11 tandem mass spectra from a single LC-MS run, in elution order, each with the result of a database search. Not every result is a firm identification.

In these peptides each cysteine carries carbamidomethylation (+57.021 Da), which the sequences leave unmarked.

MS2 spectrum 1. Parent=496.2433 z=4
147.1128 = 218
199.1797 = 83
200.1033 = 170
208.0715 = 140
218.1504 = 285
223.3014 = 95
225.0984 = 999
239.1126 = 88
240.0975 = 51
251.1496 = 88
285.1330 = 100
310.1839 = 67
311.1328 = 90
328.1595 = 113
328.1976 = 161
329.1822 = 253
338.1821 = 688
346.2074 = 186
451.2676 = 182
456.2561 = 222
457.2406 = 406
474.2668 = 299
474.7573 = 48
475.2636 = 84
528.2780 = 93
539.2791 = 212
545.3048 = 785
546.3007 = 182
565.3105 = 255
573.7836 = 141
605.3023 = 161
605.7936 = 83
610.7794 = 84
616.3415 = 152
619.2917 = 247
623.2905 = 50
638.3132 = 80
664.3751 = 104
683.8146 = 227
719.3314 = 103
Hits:
1. SHLLNVFHECEAAQQAK 99%
Matched peaks: 225.10 is b2+, 545.30 is y5+, 338.18 is b3+, 457.24 is y4-NH3+, 474.27 is y4+, 218.15 is y2+, 565.31 is b5+, 329.18 is y3-NH3+, 619.29 is b10++, 683.81 is b11++, 456.26 is y4-H2O+, 147.11 is y1+, 539.28 is b9++, 346.21 is y3+, 451.27 is b4+, 200.10 is int AQ, 328.20 is y3-H2O+, 616.34 is y6+, 328.16 is int AQQ, 664.38 is b6+, 719.33 is b12++, 285.13 is int FH, 528.28 is y5-NH3+, 251.15 is int HL, 610.78 is b10-NH3++, 310.18 is a3+, 474.76 is b8++

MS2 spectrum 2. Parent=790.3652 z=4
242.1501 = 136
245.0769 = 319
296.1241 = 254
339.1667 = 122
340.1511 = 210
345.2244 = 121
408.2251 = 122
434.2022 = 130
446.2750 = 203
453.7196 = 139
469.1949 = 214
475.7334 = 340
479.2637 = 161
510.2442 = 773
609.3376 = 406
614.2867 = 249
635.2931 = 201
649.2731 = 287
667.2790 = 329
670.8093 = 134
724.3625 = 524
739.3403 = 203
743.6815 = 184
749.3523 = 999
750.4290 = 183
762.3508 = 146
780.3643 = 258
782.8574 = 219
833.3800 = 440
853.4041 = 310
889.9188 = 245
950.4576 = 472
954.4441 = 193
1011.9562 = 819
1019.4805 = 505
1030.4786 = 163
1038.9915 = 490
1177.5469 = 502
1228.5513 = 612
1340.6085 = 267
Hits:
1. HQQEGSLSSQPSFTTHDQGNNQSALANFK 90%
Matched peaks: 1038.99 is y19++, 667.28 is b6+, 649.27 is b6-H2O+, 1340.61 is b25++, 780.36 is b7+, 1030.48 is y19-NH3++, 479.26 is y4+, 762.35 is b7-H2O+, 434.20 is b8++, 408.23 is y3+

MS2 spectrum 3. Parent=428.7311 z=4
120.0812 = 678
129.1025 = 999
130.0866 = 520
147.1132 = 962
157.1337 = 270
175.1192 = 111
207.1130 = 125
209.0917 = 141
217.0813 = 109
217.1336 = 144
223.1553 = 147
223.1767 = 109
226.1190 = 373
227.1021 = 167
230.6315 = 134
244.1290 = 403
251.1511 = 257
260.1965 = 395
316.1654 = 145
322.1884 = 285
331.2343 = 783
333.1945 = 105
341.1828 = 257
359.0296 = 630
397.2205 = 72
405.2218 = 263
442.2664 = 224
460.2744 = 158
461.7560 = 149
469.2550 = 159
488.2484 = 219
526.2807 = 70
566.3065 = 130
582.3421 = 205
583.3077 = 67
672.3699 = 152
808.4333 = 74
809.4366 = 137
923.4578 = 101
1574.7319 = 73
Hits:
1. KDPFALHLENSEALK 99%
Matched peaks: 129.10 is y1-H2O+, 147.11 is y1+, 331.23 is y3+, 120.08 is imm(F), 130.09 is y1-NH3+, 244.13 is b2+, 260.20 is y2+, 226.12 is b2-H2O+, 322.19 is int ALH, 405.22 is b7++, 251.15 is int LH, 341.18 is b3+, 442.27 is y4-H2O+, 488.25 is b4+, 227.10 is b2-NH3+, 469.26 is int FALH, 460.27 is y4+, 672.37 is b6+, 461.76 is b8++, 223.16 is int LH-CO, 316.17 is int PFA, 809.44 is b7+, 566.31 is int PFALH, 217.08 is int SE, 526.28 is b9++, 583.31 is b10++

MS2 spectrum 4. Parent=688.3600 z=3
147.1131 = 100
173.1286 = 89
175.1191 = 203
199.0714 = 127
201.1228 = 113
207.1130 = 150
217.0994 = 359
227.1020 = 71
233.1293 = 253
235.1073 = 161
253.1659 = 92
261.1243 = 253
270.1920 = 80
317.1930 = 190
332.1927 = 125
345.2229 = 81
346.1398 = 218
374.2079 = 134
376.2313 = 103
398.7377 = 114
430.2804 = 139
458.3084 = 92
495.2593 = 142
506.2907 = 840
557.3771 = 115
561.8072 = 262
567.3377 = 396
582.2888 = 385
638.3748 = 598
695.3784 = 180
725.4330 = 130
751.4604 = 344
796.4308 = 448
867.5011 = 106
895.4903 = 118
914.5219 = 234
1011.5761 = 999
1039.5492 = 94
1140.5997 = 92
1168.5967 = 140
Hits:
1. LRPGSTLAAGDEVTISYGAGK 99%
Matched peaks: 796.43 is y8+, 582.29 is y6+, 175.12 is b3-H2O++, 695.38 is y7+, 495.26 is y5+, 1168.60 is b12+, 725.43 is b7+, 332.19 is y4+, 895.49 is y9+, 398.74 is b8++, 867.50 is b9+, 147.11 is y1+, 1039.55 is b11+, 253.17 is b2-NH3+, 1140.60 is a12+, 270.19 is b2+

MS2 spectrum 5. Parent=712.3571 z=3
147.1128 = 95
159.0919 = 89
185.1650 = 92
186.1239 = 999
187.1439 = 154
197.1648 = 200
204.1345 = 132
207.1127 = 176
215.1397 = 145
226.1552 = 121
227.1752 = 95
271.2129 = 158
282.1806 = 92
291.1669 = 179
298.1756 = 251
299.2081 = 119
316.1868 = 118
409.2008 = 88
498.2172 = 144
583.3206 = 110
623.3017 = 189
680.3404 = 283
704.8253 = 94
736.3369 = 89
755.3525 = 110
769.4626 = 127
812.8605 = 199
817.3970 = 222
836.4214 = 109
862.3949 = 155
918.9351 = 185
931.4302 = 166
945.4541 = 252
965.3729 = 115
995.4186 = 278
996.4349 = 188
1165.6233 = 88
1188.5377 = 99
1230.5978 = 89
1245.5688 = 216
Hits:
1. YATQDLNVTSTRPWPEEK 60%
Matched peaks: 817.40 is b14++, 207.11 is a2+, 836.42 is y14++, 147.11 is y1+, 159.09 is imm(W), 1230.60 is y10+

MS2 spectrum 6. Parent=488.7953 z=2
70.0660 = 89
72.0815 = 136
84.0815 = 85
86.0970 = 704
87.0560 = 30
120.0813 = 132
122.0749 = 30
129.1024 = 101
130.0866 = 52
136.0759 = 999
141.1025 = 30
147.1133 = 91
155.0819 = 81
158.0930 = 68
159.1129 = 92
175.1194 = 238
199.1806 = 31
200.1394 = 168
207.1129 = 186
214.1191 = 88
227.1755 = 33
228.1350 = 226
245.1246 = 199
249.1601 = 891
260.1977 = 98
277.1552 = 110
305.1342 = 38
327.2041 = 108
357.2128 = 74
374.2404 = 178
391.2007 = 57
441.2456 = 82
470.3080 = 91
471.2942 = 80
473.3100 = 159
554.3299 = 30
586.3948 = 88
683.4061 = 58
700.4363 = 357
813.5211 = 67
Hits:
1. YINIVNLK 99%
Matched peaks: 136.08 is imm(Y), 249.16 is a2+, 86.10 is imm(L/I), 700.44 is y6+, 228.14 is int IN, 374.24 is y3+, 200.14 is int IN-CO, 473.31 is y4+, 72.08 is imm(V), 277.16 is b2+, 327.20 is int NIV, 129.10 is y1-H2O+, 260.20 is y2+, 147.11 is y1+, 586.39 is y5+, 214.12 is int VN, 84.08 is imm(K-NH3), 441.25 is int NIVN, 357.21 is y3-NH3+, 813.52 is y7+, 683.41 is y6-NH3+, 391.20 is b3+, 130.09 is y1-NH3+, 87.06 is imm(N)

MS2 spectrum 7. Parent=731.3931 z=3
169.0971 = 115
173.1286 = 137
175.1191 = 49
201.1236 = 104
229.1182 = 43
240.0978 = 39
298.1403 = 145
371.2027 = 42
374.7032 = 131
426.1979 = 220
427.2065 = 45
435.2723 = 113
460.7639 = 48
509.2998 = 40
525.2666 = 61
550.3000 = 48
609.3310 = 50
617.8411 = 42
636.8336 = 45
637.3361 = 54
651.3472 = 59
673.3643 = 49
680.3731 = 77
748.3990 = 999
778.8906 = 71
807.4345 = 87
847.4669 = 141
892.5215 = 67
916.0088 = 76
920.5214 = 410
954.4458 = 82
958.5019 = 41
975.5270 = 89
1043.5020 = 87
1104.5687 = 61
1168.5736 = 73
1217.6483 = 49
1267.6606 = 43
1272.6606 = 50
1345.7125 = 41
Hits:
1. KLEHELGIPAEQVPTDLFR 99%
Matched peaks: 748.40 is y6+, 920.52 is b8+, 426.20 is int PAEQ, 298.14 is int PAE, 847.47 is y7+, 374.70 is y6++, 169.10 is int PA, 435.27 is y3+, 201.12 is int DL-CO, 975.53 is y8+, 807.43 is b7+, 892.52 is a8+, 525.27 is int PAEQV, 1104.57 is y9+, 651.35 is y5+, 637.34 is b5+, 609.33 is b11++, 1272.66 is y11+, 1217.65 is b11+, 175.12 is y1+, 673.36 is b12++, 460.76 is b8++, 550.30 is y4+, 636.83 is y11++, 229.12 is int DL, 958.50 is y8-NH3+, 1345.71 is b12+

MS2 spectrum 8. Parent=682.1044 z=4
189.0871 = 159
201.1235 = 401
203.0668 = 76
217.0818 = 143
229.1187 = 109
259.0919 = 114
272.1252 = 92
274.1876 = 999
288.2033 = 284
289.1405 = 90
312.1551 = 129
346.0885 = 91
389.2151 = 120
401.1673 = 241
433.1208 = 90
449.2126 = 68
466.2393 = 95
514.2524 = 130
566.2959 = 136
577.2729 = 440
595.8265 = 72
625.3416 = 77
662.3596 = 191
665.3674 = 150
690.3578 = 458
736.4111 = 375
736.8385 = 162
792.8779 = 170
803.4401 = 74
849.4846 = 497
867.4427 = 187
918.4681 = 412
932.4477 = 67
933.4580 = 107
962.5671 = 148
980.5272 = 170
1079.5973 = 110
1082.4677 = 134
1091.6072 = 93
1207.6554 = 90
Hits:
1. DTIGPLHWAAQDNVQVINQHVDVR 90%
Matched peaks: 274.19 is y2+, 867.44 is y7+, 980.53 is y8+, 189.09 is a2+, 217.08 is b2+, 312.16 is b3-H2O+, 389.22 is y3+, 1079.60 is y9+, 1207.66 is y10+, 625.34 is y5+

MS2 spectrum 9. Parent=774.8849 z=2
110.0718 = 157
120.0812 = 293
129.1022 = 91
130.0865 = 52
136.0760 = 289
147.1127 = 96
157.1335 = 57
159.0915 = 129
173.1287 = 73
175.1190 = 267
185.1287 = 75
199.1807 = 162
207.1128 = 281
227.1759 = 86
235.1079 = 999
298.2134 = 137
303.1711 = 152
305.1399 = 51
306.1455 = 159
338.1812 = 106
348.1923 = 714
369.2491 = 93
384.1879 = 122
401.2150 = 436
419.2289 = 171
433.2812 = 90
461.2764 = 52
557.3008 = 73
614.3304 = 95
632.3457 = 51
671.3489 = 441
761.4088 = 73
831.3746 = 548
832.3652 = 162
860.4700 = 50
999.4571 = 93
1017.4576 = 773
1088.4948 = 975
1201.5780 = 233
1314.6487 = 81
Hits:
1. YALIAWCGGGVPER 99%
Matched peaks: 235.11 is b2+, 1088.49 is y10+, 1017.46 is y9+, 348.19 is b3+, 831.37 is y8+, 671.35 is y7+, 401.22 is y3+, 136.08 is imm(Y), 207.11 is a2+, 175.12 is y1+, 1201.58 is y11+, 199.18 is int LI-CO, 298.21 is int ALI, 159.09 is imm(W), 384.19 is y3-NH3+, 614.33 is y6+, 369.25 is int ALIA, 433.28 is a4+, 227.18 is int LI, 185.13 is int AL, 557.30 is y5+, 157.13 is int AL-CO, 461.28 is b4+

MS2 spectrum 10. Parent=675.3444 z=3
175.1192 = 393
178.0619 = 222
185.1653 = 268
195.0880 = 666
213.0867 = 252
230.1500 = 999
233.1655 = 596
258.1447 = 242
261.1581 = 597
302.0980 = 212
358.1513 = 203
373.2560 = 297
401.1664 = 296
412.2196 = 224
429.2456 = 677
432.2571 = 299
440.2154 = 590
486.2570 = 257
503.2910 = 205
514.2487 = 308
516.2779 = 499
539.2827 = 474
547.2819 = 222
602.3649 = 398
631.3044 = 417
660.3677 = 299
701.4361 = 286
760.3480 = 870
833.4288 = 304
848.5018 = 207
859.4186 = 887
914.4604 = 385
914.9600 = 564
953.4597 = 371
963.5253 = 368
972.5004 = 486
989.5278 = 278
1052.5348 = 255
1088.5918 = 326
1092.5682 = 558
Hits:
1. VGDEIPDLNVLVEDSPANK 99%
Matched peaks: 859.42 is y8+, 760.35 is y7+, 429.25 is y4+, 261.16 is y2+, 440.22 is int PDLN, 516.28 is y5+, 972.50 is y9+, 539.28 is int PDLNV, 631.30 is y6+, 953.46 is b9+, 514.25 is b5+, 401.17 is b4+, 486.26 is a5+, 1052.53 is b10+, 412.22 is y4-NH3+, 302.10 is int GDE

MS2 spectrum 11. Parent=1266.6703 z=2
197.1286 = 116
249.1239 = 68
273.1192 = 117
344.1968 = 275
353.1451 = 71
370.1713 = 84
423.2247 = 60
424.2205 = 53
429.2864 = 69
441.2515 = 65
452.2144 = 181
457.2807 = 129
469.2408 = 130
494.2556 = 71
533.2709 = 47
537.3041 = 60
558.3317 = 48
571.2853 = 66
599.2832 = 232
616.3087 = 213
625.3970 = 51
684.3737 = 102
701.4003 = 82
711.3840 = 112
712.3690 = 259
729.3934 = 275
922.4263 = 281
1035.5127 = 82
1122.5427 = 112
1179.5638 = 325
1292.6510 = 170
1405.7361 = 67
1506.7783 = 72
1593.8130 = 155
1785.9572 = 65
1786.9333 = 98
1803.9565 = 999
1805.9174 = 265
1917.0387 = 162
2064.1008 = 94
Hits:
1. TGNPVFLPISTLLGSIGNQEAFEK 99%
Matched peaks: 1803.96 is y17+, 1179.56 is y11+, 922.43 is y8+, 344.20 is int PVF, 729.39 is b7+, 712.37 is b7-NH3+, 599.28 is b6-NH3+, 616.31 is b6+, 452.21 is b5-NH3+, 1292.65 is y12+, 1917.04 is y18+, 1593.81 is y15+, 469.24 is b5+, 457.28 is int PVFL, 273.12 is b3+, 197.13 is int PV, 1122.54 is y10+, 711.38 is b7-H2O+, 1786.93 is y17-NH3+, 2064.10 is y19+, 370.17 is b4+, 1035.51 is y9+, 701.40 is a7+, 1506.78 is y14+, 353.15 is b4-NH3+, 1405.74 is y13+, 423.22 is y3+

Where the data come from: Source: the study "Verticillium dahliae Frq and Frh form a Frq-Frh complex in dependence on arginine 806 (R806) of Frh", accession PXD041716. The specimen is from Verticillium dahliae JR2. Recorded for this sample: strain: JR2; material: mycelium; medium: simulated xylem medium (liquid); time: 2 days. Digestion of the proteins employed trypsin. Fragmentation by HCD; spectra measured on Q Exactive HF.